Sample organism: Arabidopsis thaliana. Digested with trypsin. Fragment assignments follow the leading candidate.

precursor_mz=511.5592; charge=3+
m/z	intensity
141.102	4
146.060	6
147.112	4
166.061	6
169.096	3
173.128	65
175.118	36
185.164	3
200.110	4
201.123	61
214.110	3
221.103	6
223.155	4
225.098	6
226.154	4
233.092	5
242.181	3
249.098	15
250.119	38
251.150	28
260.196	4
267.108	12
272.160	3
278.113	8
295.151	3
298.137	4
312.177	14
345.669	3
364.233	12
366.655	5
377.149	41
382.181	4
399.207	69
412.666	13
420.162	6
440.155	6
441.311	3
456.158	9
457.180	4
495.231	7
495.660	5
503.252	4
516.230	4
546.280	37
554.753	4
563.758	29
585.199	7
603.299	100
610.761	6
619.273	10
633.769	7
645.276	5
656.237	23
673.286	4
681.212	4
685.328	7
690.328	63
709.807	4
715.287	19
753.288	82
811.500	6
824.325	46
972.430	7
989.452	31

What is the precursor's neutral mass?
1531.656 Da, which is the difference m/z − 1.00728 multiplied by 3.

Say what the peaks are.
y1+ 175.12, y2+ 312.18, y3+ 399.21, y3++ 200.11, y4+ 546.28, y5+ 603.30, y6+ 690.33, y6++ 345.67, y9+ 989.45, y9++ 495.23, y10++ 563.76, y12++ 709.81, b2+ 278.11, b6+ 715.29, y2-NH3+ 295.15, y3-NH3+ 382.18, y9-NH3+ 972.43, y10-H2O++ 554.75, y11-H2O++ 619.27, b8-NH3++ 457.18, a2+ 250.12, int. SH 225.10, int. EH-H2O 249.10, int. EH 267.11

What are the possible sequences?
NYEHGNQSGFSHR, 0.99

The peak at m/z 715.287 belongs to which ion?
The peak at m/z 715.287 is assigned to b6+, which represents the first 6 residues (NYEHGN), charge 1+.

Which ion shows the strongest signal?
The peak at m/z 603.299 is y5+: the last 5 residues (GFSHR), charge 1+.

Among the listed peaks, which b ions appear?
b2 and b6.

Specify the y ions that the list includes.
y1, y2, y3, y4, y5, y6, y9, y10 and y12.